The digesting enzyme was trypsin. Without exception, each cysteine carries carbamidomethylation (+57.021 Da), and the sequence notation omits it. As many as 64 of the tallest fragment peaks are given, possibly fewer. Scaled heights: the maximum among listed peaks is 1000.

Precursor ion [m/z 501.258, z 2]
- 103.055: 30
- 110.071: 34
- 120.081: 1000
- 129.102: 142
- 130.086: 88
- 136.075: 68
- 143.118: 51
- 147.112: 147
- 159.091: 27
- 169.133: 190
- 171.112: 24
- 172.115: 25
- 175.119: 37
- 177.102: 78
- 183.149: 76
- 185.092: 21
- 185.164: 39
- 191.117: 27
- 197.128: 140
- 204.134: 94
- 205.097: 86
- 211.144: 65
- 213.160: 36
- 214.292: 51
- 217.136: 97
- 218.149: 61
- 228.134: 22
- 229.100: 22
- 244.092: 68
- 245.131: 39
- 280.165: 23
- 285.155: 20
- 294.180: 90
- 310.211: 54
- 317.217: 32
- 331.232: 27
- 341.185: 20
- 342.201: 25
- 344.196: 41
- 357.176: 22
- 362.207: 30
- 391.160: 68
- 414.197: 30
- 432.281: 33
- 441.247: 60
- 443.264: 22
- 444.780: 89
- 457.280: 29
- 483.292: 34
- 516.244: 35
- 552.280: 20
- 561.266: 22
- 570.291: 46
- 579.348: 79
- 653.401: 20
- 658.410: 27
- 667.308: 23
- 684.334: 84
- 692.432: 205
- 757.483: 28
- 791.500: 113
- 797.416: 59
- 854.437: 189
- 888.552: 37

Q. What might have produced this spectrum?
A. FGLNEFFK, high

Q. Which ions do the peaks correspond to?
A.
- 120.081: Imm-F
- 854.437: y7
- 147.112: y1
- 129.102: y1-H2O
- 294.180: y2
- 130.086: y1-NH3
- 205.097: b2
- 684.334: y5
- 177.102: a2
- 244.092: NE internal
- 391.160: NEF internal
- 441.247: y3
- 797.416: y6
- 143.118: GL-CO internal
- 570.291: y4
- 414.197: GLNE internal
- 171.112: GL internal
- 667.308: y5-NH3
- 357.176: LNE internal
- 561.266: b5
- 228.134: LN internal
- 552.280: y4-H2O
- 285.155: GLN internal

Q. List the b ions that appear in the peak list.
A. b2 and b5.

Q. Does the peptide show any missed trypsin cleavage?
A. Count: 0.